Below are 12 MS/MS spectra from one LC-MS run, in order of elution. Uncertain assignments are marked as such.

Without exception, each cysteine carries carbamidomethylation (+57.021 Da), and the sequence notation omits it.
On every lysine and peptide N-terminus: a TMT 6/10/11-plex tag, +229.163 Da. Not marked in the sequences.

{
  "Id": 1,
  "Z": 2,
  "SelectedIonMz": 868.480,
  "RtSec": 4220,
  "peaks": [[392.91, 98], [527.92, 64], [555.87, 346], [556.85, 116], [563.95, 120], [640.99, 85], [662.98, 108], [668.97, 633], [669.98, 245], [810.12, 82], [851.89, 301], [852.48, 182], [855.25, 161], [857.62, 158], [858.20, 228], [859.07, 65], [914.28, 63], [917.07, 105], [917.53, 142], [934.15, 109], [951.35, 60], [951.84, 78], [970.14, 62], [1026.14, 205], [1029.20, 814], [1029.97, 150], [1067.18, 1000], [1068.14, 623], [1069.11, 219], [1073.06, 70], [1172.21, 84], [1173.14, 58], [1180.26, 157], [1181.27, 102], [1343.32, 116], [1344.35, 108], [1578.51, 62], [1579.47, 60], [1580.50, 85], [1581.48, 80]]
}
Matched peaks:
563.95	y3
662.98	y4
810.12	y5
970.14	y6
1067.18	y7
1180.26	y8
1343.32	y9
392.91	b1
555.87	b2
668.97	b3
1073.06	b6
1172.21	b7
527.92	a2
640.99	a3
556.85	b2+i
669.98	b3+i
1068.14	y7+i
1173.14	b7+i
1181.27	y8+i
1344.35	y9+i
First choice: YYLPCFVTSK
P(correct): 99%
Close rivals: none

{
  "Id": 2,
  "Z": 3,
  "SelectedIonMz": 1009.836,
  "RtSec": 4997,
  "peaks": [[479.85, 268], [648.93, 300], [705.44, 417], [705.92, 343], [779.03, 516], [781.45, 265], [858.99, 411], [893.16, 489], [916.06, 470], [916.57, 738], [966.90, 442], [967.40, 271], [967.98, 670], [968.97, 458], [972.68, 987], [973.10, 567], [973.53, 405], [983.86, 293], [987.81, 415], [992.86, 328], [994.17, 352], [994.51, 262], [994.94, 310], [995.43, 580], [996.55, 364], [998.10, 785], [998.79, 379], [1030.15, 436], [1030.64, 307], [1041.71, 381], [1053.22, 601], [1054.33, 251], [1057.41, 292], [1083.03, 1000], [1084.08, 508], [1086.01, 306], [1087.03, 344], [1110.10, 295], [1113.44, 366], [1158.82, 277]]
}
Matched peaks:
479.85	y4
967.98	y8
1083.03	y9
987.81	y16^2
916.57	b11^2
972.68	b12^2
1030.15	b13^2
1053.22	b5 or y17^2
968.97	y8+i
1084.08	y9+i
First choice: KFSTMPFLFCNIN(deam)NVCN(deam)FASR
P(correct): 30%
Close rivals: KFSTMPFLFCNIN(deam)N(deam)VCNFASR (10%); KFSTMPFLFCNINN(deam)VCN(deam)FASR (5%); something unlisted (55%)

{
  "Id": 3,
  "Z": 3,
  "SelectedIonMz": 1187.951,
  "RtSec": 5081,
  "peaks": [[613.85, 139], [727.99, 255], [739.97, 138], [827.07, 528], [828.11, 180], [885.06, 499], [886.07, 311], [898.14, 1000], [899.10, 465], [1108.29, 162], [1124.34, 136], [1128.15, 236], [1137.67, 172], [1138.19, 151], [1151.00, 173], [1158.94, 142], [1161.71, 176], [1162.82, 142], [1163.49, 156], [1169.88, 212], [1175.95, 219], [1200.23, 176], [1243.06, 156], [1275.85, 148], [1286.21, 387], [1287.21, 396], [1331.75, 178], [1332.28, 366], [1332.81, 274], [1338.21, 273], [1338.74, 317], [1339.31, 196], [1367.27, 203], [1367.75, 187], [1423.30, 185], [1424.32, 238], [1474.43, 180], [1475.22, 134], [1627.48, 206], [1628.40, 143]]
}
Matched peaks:
613.85	y4
885.06	y7
1128.15	y9
1286.21	y11
1423.30	y12
1627.48	y14
1332.28	y24^2
1367.27	y25^2
727.99	b5
827.07	b6
898.14	b7
1108.29	b9
1137.67	b20^2
1338.74	b24^2
1474.43	b27^2 or y27^2
828.11	b6+i
886.07	y7+i
899.10	b7+i
1628.40	y14+i
First choice: LALSNVAPLTGNVYSGFGFHSAQDSALLYYR at M+1
P(correct): 85%
Close rivals: something unlisted (15%)

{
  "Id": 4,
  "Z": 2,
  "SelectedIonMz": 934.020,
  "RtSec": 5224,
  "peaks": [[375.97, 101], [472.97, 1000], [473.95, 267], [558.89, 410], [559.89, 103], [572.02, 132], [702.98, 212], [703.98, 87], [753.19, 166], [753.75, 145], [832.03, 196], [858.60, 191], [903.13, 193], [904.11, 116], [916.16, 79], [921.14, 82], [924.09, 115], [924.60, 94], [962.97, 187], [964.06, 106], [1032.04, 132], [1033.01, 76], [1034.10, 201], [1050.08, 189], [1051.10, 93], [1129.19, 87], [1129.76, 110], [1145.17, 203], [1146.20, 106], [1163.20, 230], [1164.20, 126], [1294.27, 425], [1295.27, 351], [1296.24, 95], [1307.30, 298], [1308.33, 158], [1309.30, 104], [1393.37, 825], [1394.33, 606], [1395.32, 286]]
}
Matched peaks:
375.97	y1
472.97	y2
572.02	y3
702.98	y4
903.13	y6
1034.10	y7
1307.30	y9
558.89	b3
832.03	b5
1050.08	b7
1163.20	b8
1294.27	b9
1393.37	b10
1032.04	b7-H2O
1145.17	b8-H2O
924.09	p-H2O^2
473.95	y2+i
559.89	b3+i
703.98	y4+i
904.11	y6+i
1033.01	b7-H2O+i
1051.10	b7+i
1146.20	b8-H2O+i
1164.20	b8+i
1295.27	b9+i
1308.33	y9+i
1394.33	b10+i
First choice: TIDSWMSIMVPK at M+1
P(correct): 99%
Close rivals: none

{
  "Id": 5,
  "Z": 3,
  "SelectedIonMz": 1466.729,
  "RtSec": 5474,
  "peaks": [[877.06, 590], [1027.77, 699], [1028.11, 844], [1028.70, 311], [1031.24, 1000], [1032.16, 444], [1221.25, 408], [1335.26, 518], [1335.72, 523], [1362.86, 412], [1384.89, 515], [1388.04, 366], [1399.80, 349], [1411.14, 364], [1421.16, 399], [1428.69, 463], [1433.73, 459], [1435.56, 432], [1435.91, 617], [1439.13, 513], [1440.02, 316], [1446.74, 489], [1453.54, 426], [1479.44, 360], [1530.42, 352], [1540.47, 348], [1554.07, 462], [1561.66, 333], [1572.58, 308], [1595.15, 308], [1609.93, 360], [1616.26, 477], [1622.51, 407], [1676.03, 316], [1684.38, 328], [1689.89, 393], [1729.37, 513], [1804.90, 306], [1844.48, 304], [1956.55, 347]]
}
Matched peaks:
1221.25	y18^2
1684.38	b25^2
First choice: GTCNYYAN(deam)SYSFWLATVDVSDMFSKPQSETLK
P(correct): 20%
Close rivals: GTCN(deam)YYANSYSFWLATVDVSDMFSKPQSETLK (20%); GTCNYYANSYSFWLATVDVSDMFSKPQSETLK at M+1 (15%); something unlisted (45%)

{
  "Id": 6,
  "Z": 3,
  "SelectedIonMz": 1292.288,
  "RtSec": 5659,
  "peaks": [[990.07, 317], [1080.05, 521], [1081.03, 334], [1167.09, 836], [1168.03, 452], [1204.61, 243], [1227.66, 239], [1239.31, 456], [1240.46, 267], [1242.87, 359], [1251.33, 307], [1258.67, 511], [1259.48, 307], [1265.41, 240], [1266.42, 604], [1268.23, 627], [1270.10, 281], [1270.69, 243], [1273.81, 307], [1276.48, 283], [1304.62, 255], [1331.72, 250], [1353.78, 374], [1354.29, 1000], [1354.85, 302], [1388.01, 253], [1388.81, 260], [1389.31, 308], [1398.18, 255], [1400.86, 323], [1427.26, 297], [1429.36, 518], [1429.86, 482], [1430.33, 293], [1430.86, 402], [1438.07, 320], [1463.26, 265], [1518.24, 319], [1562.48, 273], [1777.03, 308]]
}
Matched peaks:
1080.05	y9
1167.09	y10
1266.42	y11
1463.26	y28^2
1427.26	b10
990.07	b16^2
1204.61	b21^2
1304.62	b23^2
1354.29	b24^2
1518.24	b28^2
1777.03	b32^2
1388.81	b25-NH3^2 or b25-H2O^2
1081.03	y9+i
1168.03	y10+i
First choice: SLWIGYSFLMHTAAGDEGGGQSLVSPGSCLEDFR at M+1
P(correct): 90%
Close rivals: none

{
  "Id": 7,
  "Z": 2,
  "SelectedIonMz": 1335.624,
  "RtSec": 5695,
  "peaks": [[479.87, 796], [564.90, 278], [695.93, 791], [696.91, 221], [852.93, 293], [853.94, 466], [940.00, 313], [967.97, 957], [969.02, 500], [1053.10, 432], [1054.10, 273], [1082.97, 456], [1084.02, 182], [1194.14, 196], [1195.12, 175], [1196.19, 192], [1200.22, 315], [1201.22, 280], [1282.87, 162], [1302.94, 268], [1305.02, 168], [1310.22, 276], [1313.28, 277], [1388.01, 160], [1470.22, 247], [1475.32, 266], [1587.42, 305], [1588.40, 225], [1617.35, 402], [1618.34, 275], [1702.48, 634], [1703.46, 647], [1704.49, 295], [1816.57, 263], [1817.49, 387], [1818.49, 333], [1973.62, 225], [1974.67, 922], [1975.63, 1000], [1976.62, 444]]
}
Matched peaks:
479.87	y4
853.94	y7
967.97	y8
1082.97	y9
1196.19	y10
1310.22	y11
1470.22	y12
1617.35	y13
1974.67	y16
564.90	b3
695.93	b4
940.00	b6
1053.10	b7
1200.22	b8
1587.42	b11
1702.48	b12
1816.57	b13
696.91	b4+i
969.02	y8+i
1054.10	b7+i
1084.02	y9+i
1201.22	b8+i
1588.40	b11+i
1618.34	y13+i
1703.46	b12+i
1975.63	y16+i
First choice: FSTMPFLFCNIN(deam)NVCN(deam)FASR
P(correct): 25%
Close rivals: FSTMPFLFCNIN(deam)N(deam)VCNFASR (25%); FSTMPFLFCNINN(deam)VCN(deam)FASR (20%); FSTMPFLFCN(deam)INNVCN(deam)FASR (10%); something unlisted (20%)

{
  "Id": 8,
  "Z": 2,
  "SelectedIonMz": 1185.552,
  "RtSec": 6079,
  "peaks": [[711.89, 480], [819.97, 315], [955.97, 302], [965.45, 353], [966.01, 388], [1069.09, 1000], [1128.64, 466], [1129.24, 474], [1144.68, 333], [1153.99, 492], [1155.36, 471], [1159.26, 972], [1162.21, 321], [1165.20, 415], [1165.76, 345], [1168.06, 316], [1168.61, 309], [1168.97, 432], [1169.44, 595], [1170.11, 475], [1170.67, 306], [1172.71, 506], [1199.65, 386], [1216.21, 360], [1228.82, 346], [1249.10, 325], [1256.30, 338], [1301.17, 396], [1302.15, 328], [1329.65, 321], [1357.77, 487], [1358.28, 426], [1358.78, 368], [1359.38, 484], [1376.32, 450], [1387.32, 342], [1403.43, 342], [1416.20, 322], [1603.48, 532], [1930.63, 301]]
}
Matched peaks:
1153.99	y9
1301.17	y10
711.89	b4
1069.09	b7
1216.21	b8
1376.32	b9
1603.48	b11
1930.63	b14
1302.15	y10+i
First choice: FSTM(ox)PFLFCNINNVCNF
P(correct): 55%
Close rivals: something unlisted (45%)

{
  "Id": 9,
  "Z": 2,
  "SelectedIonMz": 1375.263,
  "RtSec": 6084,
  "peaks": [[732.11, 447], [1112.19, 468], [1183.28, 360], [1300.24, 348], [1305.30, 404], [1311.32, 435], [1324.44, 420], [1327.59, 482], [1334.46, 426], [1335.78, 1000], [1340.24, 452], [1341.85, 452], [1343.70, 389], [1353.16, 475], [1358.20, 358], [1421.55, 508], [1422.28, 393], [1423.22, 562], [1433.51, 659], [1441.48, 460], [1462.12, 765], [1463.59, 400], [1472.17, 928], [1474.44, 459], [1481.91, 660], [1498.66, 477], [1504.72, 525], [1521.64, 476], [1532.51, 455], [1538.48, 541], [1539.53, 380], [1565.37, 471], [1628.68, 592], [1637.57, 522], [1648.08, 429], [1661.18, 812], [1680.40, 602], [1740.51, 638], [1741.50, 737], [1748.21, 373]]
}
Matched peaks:
1112.19	y12
1183.28	y13
1538.48	y16
1740.51	y18
732.11	b4
1324.44	b9
1539.53	y16+i
1741.50	y18+i
First choice: LIYLYLSDNQLAGLSAAALEGAPR at M+1
P(correct): 65%
Close rivals: something unlisted (35%)

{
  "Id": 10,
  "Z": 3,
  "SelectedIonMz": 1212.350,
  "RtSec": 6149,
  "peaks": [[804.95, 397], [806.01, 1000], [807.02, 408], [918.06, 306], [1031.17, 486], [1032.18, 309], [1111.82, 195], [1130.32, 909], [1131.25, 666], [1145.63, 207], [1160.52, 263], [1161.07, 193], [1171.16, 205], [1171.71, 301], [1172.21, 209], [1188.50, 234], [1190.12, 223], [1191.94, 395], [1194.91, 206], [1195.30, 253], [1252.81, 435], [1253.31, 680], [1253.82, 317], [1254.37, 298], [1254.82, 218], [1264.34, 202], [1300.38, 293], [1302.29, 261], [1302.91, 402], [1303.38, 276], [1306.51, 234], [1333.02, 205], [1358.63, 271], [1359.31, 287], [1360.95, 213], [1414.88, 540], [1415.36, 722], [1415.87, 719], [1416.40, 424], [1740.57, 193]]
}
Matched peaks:
1306.51	y10
1253.31	y22^2
1302.91	y23^2
1415.87	y25^2
804.95	b5
918.06	b6
1031.17	b7
1130.32	b8
1414.88	b25^2
1195.30	y21-H2O^2
1359.31	y24^2 or y11-H2O
1032.18	b7+i
1131.25	b8+i
First choice: GYNQILIVPMGATSILIDEAAASRN(deam)FLAVK
P(correct): 40%
Close rivals: something unlisted (60%)

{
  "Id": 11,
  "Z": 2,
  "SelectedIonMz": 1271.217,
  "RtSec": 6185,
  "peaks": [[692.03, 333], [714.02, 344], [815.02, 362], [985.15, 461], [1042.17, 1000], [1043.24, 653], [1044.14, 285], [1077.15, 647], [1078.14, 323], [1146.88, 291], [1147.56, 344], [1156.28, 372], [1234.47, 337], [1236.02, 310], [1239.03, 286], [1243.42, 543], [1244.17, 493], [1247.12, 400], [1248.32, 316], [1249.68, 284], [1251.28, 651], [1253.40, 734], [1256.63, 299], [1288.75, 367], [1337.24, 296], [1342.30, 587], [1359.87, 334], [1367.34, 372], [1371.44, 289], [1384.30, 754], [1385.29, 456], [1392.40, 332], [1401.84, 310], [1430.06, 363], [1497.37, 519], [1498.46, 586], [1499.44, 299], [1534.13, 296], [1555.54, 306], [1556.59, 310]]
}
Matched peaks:
714.02	y5
815.02	y6
985.15	y8
1042.17	y9
1555.54	y13
692.03	b4
1384.30	b9
1497.37	b10
1043.24	y9+i
1385.29	b9+i
1498.46	b10+i
1556.59	y13+i
First choice: ISFDEYWTLIGGITGPIAK at M+2
P(correct): 35%
Close rivals: something unlisted (65%)

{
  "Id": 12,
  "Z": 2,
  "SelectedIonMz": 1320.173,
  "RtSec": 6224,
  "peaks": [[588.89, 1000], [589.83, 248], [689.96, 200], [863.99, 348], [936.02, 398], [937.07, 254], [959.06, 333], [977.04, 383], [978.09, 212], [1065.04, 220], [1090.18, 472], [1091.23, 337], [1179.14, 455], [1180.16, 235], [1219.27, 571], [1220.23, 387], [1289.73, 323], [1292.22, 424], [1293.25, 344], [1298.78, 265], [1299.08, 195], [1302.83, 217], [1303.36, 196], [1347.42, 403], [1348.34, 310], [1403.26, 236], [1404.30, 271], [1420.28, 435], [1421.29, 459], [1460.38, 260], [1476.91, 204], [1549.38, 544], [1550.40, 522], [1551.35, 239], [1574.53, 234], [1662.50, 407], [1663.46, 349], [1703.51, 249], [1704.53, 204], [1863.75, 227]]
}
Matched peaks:
936.02	y7
1065.04	y8
1179.14	y9
1292.22	y10
1420.28	y11
1549.38	y12
1662.50	y13
588.89	b3
689.96	b4
863.99	b6
977.04	b7
1090.18	b8
1219.27	b9
1347.42	b10
1460.38	b11
1574.53	b12
1703.51	b13
1403.26	y11-NH3
959.06	b7-H2O
589.83	b3+i
937.07	y7+i
978.09	b7+i
1091.23	b8+i
1180.16	y9+i
1220.23	b9+i
1293.25	y10+i
1348.34	b10+i
1421.29	y11+i
1550.40	y12+i
1663.46	y13+i
1704.53	b13+i
First choice: MLN(deam)TSSLLEQLNEQFNWVSR
P(correct): 95%
Close rivals: none

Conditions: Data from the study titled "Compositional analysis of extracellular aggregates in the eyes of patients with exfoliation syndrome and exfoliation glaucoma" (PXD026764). Source organism: Homo sapiens. Lens capsule and aqueous humor from cataract surgery patients with exfoliation syndrome or exfoliation glaucoma were compared with cataract controls using TMT proteomics. The aim was to define the composition of exfoliation material and find biomarkers. Conditions of this sample: material: lens capsule; fraction: 40% acetonitrile elution step. Digestion was done with trypsin. Measured on Orbitrap Fusion (CID). Fragments were measured at unit resolution, so match them within 0.5 m/z.